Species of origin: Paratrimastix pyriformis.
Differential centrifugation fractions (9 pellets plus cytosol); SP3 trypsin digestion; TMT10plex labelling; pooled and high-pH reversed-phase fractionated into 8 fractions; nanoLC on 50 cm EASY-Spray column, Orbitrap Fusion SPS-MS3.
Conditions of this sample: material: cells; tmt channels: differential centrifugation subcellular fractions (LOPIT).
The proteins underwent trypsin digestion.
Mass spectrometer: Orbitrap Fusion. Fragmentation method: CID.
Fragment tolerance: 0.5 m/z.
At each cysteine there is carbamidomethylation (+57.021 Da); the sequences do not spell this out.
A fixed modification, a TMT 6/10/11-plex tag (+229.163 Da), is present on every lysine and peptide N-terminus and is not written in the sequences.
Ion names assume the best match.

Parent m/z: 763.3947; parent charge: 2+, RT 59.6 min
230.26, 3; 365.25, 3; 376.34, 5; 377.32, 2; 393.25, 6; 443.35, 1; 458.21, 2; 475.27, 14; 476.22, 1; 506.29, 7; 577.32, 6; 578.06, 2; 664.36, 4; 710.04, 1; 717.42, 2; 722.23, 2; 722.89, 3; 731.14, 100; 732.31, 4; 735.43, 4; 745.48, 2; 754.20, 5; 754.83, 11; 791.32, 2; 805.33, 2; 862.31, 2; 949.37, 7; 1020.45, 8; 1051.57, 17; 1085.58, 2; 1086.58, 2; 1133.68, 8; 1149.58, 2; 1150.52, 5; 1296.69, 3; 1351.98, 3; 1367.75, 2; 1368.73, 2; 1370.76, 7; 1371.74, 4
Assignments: y4 475.27, y7 +SND 791.32, y8 +A 862.31, y9 +S 949.37, y10 +A 1020.45, y11 +L 1133.68, b1 +Y 393.25, b2 +L 506.29, b3 +A 577.32, b4 +S 664.36, b5 +A 735.43, b8 +SND 1051.57, y4-NH3 458.21, b5-H2O 717.42, a1 365.25, y4 isotope 476.22
Match: YLASASNDNSVR [very high, 99%]
Chemical formula: C61[13C]4H105N18[15N]O23
Monoisotopic mass: 1524.7735 Da
Precursor error: +0.9 ppm
Cleavages seen: 6 of 11
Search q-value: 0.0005
Protein: Pre-mRNA-processing factor 19 (PAPYR_1961, A0ABQ8UQH0)
Neutral mass: 1524.775 Da
Cleavage: one end was not made by the enzyme